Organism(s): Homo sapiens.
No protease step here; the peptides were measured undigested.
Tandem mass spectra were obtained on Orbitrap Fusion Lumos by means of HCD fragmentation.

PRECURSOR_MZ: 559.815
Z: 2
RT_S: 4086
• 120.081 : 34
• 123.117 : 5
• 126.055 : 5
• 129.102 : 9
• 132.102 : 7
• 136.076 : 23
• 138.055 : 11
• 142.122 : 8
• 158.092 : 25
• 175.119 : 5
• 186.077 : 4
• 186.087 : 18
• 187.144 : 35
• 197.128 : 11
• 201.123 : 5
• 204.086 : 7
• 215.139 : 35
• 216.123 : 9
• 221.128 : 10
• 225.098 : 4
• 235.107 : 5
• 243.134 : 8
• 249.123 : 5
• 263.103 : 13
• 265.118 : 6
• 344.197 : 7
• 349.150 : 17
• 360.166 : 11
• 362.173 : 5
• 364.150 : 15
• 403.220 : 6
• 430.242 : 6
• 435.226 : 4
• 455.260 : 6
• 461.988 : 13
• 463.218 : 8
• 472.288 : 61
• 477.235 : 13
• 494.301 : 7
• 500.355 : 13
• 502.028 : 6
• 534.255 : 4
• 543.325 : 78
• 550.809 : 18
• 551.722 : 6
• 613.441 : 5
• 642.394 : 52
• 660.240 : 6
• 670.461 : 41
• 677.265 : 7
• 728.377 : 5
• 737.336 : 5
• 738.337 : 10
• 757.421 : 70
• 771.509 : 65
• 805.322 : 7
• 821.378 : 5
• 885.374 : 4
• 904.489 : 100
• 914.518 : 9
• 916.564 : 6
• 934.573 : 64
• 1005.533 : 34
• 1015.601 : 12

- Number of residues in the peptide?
  The peptide has 10 residues.

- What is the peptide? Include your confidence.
  ITFDVAPSRL - 0.99

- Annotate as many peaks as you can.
  immonium F 120.081 | y1 132.102 | a2 187.144 | b2-H2O 197.128 | b2 215.139 | TF-CO internal 221.128 | FD-CO internal 235.107 | TF internal 249.123 | FD internal 263.103 | b3-H2O 344.197 | FDV internal 362.173 | TFD internal 364.150 | y4-NH3 455.260 | TFDV internal 463.218 | y4 472.288 | b4 477.235 | y5 543.325 | precursor-H2O++ 550.809 | y6 642.394 | y7 757.421 | y8 904.489 | y9 1005.533
Likely interfering peptide: NAYTGIVLLR/2 at m/z 560.33, with y1 175.119 | b2 186.087 | b3 349.150 | y4 500.355 | y5 613.441 | y6 670.461 | y7 771.509 | y8 934.573